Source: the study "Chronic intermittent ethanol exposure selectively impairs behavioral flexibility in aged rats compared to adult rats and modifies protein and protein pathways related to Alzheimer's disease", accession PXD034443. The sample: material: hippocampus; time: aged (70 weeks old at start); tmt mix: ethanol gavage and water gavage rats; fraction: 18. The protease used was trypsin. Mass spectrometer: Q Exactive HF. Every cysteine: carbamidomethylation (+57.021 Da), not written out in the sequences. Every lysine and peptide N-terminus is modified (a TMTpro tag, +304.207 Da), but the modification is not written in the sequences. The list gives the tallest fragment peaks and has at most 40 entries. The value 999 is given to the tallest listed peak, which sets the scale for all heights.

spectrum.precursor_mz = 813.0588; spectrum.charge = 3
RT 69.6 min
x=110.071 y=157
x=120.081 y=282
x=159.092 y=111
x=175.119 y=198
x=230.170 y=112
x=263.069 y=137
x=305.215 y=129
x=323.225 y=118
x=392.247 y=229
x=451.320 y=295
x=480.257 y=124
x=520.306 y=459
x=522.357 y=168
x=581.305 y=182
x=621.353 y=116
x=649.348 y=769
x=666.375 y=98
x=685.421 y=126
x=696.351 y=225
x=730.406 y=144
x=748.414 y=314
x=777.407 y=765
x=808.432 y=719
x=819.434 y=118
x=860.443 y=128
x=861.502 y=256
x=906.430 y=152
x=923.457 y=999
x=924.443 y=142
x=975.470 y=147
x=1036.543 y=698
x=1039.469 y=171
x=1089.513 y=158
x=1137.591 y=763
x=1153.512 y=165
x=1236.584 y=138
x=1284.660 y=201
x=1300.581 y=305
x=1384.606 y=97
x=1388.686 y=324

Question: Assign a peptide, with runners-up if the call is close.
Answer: SQEQM[Oxidation]DNFTLDINTAYAR [99%]

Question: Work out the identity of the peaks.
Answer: 120.08 (F immonium) | 175.12 (y1) | 263.07 (M[Oxidation]D internal) | 305.22 (whole tag) | 392.25 (b1) | 480.26 (y4) | 520.31 (b2) | 581.31 (y5) | 621.35 (a3) | 649.35 (b3) | 777.41 (b4) | 808.43 (y7) | 860.44 (b5-64) | 906.43 (b5-18) | 923.46 (y8) | 924.44 (b5) | 975.47 (b6-64) | 1036.54 (y9) | 1039.47 (b6) | 1089.51 (b7-64) | 1137.59 (y10) | 1153.51 (b7) | 1236.58 (b8-64) | 1284.66 (y11) | 1300.58 (b8) | 1384.61 (b9-17)

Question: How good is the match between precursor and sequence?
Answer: We calculate m/z 813.0590, so the error is -0.3 ppm.

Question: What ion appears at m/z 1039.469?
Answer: Ion: b6. m/z: 1039.469. Corresponds to the first 6 residues (SQEQMD), charge 1+.

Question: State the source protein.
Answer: MICOS complex subunit Mic60 (Immt, Q3KR86), residues 480 to 497.

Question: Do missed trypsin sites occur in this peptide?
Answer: No missed cleavages.